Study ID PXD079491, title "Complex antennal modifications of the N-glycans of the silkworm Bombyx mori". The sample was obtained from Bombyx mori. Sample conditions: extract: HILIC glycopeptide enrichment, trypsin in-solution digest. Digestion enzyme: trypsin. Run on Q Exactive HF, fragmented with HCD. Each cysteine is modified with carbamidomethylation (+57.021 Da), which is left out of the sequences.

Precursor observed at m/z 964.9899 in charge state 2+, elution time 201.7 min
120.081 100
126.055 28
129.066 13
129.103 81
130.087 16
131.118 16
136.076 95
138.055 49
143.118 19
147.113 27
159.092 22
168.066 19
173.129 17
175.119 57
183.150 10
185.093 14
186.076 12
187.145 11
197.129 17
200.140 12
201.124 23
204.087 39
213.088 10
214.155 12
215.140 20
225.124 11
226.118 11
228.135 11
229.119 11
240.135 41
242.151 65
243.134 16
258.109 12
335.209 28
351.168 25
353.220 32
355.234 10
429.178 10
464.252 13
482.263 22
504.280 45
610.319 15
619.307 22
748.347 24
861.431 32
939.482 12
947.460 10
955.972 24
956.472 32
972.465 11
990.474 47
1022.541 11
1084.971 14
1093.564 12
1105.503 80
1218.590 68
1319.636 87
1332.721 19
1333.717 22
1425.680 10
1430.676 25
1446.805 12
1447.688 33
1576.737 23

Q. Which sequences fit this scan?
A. (pyro)-QKLEQTLDELEDSLER, probability 99%

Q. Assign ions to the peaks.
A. [(173.129, "int(SL-CO)"), (175.119, "y1"), (187.145, "int(TL-CO)"), (197.129, "int(TL-H2O)"), (201.124, "int(SL)"), (215.140, "int(TL)"), (225.124, "int(LE-H2O)"), (229.119, "int(LD)"), (240.135, "b2"), (243.134, "int(LE)"), (258.109, "int(EQ)"), (335.209, "b3-H2O"), (353.220, "b3"), (464.252, "b4-H2O"), (482.263, "b4"), (504.280, "y4"), (610.319, "b5"), (619.307, "y5"), (748.347, "y6"), (861.431, "y7"), (939.482, "b8"), (955.972, "precursor-H2O++"), (956.472, "precursor-NH3++"), (972.465, "y8-H2O"), (990.474, "y8"), (1105.503, "y9"), (1218.590, "y10"), (1319.636, "y11"), (1425.680, "b12"), (1430.676, "y12-NH3"), (1447.688, "y12"), (1576.737, "y13")]

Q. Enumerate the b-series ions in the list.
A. b2, b3, b4, b5, b8 and b12.